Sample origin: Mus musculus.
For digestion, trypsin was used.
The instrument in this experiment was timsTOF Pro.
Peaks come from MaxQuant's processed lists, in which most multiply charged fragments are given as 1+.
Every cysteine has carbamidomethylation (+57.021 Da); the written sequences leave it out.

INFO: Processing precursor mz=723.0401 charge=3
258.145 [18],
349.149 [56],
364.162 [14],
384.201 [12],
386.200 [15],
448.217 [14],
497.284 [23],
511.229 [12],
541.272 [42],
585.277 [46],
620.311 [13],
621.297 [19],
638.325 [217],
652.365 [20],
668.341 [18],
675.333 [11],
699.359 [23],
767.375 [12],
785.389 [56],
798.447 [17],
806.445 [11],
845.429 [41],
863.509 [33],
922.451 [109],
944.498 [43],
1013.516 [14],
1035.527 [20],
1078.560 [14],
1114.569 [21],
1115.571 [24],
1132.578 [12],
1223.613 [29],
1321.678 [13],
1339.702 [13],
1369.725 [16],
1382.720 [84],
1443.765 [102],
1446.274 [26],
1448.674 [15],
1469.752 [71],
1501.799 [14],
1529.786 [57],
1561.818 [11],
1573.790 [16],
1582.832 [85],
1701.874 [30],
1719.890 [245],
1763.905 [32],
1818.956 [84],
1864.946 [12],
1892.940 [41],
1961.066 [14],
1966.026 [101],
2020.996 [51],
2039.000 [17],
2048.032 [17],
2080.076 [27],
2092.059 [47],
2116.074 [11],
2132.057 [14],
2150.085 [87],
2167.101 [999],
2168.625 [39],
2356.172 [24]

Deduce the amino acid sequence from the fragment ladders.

Converting the precursor at m/z 723.0401 (3+) to neutral mass gives 2166.098 Da.

y series, C-terminal end first, starting from the mass of water plus a proton (19.018):
y 541.272: +522.254 = a stretch that the mass alone does not identify
y 638.325: +97.053 = P
y 785.389: +147.064 = F
y 922.451: +137.062 = H
y 1035.527: +113.076 = L/I
y 1223.613: +188.086 = a gap, perhaps S + T
y 1469.752: +246.139 = a gap, perhaps F + V
y 1582.832: +113.080 = L/I
y 1719.890: +137.058 = H
y 1818.956: +99.066 = V
y 1966.026: +147.070 = F
y 2080.076: +114.050 = N
Going from the last y ion to the whole peptide (MH+): 87.03 = S

b ladder, read from the N-terminal end, beginning with a proton (1.007):
b 349.149: +348.142 = a stretch that the mass alone does not identify
b 448.217: +99.068 = V
b 585.277: +137.060 = H
b 845.429: +260.152 = a gap, perhaps F + L/I
b 944.498: +99.069 = V
b 1132.578: +188.080 = a gap, perhaps G + M, or S + T
b 1382.720: +250.142 = a gap, perhaps H + L/I
b 1529.786: +147.066 = F
b 1763.905: +234.119 = a gap, perhaps A + Y, or F + S, or H + P
b 1892.940: +129.035 = E
b 2020.996: +128.056 = Q
What remains between the final b ion and the whole peptide (MH+, less water)? 128.10 = K

b 845.429 plus y 1469.752 differs from the neutral mass plus two protons by 147.07 = F
b 1763.905 plus y 541.272 differs from the neutral mass plus two protons by 137.06 = H

Result: SNFVHLFV[gap 188.080]LHFPHEQK, incomplete where a mass is shown. Any L could be I.

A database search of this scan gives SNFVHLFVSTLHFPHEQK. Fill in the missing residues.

ST weighs 188.080, for the gap of 188.080.
Total: 2166.101 Da calculated, 2166.098 Da from the precursor.

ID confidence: 99%
Interpreted peaks: 258.15 (y2-NH3), 349.15 (b3), 364.16 (internal PHE), 384.20 (internal FVH), 386.20 (y3-H2O), 448.22 (b4), 497.28 (internal FVHL), 511.23 (internal FPHE), 541.27 (y4), 585.28 (b5), 620.31 (y5-H2O), 621.30 (y5-NH3), 638.33 (y5), 767.38 (y6-H2O), 785.39 (y6), 845.43 (b7), 922.45 (y7), 944.50 (b8), 1013.52 (b9-H2O), 1035.53 (y8), 1114.57 (b10-H2O), 1115.57 (b10-H2O 13C), 1132.58 (b10), 1223.61 (y10), 1382.72 (b12), 1469.75 (y12), 1501.80 (a13), 1529.79 (b13), 1582.83 (y13), 1701.87 (y14-H2O), 1719.89 (y14), 1763.91 (b15), 1818.96 (y15), 1864.95 (a16), 1892.94 (b16), 1966.03 (y16), 2021.00 (b17), 2080.08 (y17), 2167.10 (precursor)